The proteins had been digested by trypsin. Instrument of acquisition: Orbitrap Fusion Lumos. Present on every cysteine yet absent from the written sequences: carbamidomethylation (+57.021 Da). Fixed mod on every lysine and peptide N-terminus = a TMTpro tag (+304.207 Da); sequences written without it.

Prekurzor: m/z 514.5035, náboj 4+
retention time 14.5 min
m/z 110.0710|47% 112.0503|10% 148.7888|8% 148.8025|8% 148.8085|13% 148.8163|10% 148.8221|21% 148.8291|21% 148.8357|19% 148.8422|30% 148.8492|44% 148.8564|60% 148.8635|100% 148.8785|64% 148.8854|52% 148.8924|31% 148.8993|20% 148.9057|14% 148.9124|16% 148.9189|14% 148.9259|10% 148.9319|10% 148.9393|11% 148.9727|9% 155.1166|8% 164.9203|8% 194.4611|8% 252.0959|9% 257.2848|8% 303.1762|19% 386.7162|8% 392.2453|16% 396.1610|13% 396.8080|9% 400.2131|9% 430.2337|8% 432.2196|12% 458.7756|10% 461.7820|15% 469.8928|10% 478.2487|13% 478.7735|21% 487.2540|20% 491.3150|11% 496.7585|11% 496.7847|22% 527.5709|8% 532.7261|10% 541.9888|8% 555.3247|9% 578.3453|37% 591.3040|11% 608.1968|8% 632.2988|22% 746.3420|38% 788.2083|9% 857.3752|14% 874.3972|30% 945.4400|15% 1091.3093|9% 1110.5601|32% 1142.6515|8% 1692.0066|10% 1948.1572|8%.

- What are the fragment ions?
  [(110.0710, "H immonium"), (746.3420, "y6"), (578.3453, "b3"), (1110.5601, "b8"), (874.3972, "y7"), (632.2988, "y5"), (487.2540, "b7++"), (303.1762, "y2"), (392.2453, "b1"), (945.4400, "y8"), (857.3752, "y7-NH3"), (478.2487, "b7-H2O++"), (396.1610, "int(HGSN)"), (432.2196, "y3"), (491.3150, "b2"), (591.3040, "b9++"), (430.2337, "b6++"), (386.7162, "b5++")]

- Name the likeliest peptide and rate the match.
  SVSHGSNHAQNAEEQR (0.99)

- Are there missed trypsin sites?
  No.